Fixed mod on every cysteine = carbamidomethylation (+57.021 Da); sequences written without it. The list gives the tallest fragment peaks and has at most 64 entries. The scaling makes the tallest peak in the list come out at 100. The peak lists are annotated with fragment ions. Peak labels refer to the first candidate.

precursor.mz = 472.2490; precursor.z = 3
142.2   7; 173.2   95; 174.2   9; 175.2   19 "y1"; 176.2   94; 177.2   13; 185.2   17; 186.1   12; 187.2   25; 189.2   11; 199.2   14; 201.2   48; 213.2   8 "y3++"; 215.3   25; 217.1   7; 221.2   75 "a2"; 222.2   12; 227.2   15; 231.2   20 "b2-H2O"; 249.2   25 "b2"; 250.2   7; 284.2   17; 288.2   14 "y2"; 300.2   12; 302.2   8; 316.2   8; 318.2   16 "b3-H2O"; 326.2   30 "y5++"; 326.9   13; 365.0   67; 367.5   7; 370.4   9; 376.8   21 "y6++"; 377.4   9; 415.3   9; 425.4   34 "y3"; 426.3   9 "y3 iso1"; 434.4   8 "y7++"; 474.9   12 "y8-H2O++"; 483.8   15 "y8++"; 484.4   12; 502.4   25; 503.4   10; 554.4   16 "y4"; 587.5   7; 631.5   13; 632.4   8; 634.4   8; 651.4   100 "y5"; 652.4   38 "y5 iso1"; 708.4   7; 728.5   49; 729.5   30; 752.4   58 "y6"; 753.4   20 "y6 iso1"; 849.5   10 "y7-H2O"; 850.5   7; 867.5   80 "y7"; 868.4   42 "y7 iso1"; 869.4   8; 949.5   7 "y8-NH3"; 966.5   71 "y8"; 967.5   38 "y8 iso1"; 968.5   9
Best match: FTSIVDTPEHLR
Assignment confidence: secure, 99%
Modified residues: none
Formula: C63H99N17O20
Monoisotopic mass: 1413.7252 Da
Mass error: -0.0 ppm
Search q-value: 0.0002
From protein: Nebulin (NEB, P20929)
Protein's organism: Homo sapiens
Measured neutral mass: 1413.725 Da

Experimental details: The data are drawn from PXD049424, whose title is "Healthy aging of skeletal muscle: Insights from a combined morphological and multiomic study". The sample is from Homo sapiens. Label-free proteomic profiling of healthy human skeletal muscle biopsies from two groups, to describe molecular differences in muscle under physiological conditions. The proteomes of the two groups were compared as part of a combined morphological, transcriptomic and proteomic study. The protease here was trypsin. Tandem mass spectra were obtained on Orbitrap Fusion Lumos by means of HCD fragmentation. Fragment tolerance: 0.5 m/z.